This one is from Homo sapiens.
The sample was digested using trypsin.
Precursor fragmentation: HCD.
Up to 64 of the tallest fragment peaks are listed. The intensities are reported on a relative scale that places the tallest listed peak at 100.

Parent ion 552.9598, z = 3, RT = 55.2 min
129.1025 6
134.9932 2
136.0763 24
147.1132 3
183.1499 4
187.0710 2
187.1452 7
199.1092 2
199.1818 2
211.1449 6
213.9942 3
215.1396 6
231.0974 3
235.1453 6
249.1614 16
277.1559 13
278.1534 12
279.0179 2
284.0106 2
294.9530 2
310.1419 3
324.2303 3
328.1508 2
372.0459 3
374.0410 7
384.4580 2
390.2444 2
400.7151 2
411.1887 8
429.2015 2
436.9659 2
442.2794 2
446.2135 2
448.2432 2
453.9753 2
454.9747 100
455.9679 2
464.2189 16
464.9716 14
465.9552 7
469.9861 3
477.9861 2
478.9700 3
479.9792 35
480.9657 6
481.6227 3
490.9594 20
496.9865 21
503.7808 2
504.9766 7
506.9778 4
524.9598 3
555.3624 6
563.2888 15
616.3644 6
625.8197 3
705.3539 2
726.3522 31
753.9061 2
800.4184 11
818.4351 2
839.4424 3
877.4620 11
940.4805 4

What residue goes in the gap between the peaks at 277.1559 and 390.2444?
Subtraction gives 113.0885, which matches the residue mass of leucine or isoleucine (L/I) (113.0841).

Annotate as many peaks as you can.
147.1132 = y_1+; 278.1534 = y_2+; 464.2189 = y_4+; 563.2888 = y_5+; 726.3522 = y_6+; 839.4424 = y_7+; 940.4805 = y_8+; 277.1559 = b_2+; 390.2444 = b_3+; 818.4351 = b_7+; 129.1025 = y_1-H2O+; 446.2135 = y_4-H2O+; 800.4184 = b_7-H2O+; 249.1614 = a_2+; 310.1419 = PTE-H2O internal; 324.2303 = ILP internal; 328.1508 = PTE internal; 429.2015 = PTET internal; 136.0763 = imm. Y

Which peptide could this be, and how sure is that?
YILPTETIYVGEMK (very strong, 99%)

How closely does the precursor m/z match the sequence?
Calculated m/z 552.9566 implies an error of +5.7 ppm.

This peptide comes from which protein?
MORN repeat-containing protein 5 (MORN5, Q5VZ52), residues 23 to 36.

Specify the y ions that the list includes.
y1, y2, y4, y5, y6, y7 and y8.

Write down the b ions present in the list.
b2, b3 and b7.